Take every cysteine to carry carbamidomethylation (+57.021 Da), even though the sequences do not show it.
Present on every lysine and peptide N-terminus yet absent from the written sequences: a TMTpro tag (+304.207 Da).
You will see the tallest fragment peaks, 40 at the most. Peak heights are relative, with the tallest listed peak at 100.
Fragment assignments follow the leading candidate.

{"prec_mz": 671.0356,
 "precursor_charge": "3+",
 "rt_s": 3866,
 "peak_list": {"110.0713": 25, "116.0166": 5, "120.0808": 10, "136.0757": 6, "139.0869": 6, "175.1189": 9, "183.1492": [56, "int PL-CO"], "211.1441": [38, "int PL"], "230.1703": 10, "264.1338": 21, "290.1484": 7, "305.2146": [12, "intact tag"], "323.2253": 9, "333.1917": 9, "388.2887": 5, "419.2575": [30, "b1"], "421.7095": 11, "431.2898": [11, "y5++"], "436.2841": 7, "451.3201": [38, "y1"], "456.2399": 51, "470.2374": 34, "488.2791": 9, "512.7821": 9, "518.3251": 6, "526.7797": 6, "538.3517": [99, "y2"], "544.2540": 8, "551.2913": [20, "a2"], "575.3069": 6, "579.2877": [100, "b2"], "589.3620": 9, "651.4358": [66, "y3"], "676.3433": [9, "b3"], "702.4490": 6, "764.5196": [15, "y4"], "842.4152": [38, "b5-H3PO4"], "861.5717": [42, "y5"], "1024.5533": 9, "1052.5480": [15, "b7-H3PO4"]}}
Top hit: NCPPS(+79.97)PLPLISK, probability 99%
Molecular formula: C75[13C]14H150N17[15N]4O26PS
Monoisotopic mass: 2010.0870 Da
Cleavages seen: 8 of 11
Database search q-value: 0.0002
Protein match: MAP7 domain-containing protein 3 (MAP7D3, Q8IWC1)
Protein positions: 520-531
Protein's organism: Homo sapiens
Observed mass: 2010.085 Da

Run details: Sample organism: Homo sapiens. Sample details: strain: HEC-50B; material: cells; time: 12 days culture; extract: phosphopeptides (Fe-NTA enrichment); mixed conditions: wild type and MAPK14 knockout, 2D monolayer and 3D spheroid; fraction: 1. Proteins were subjected to digestion with trypsin. Spectra from Orbitrap Exploris 480, fragmentation method HCD.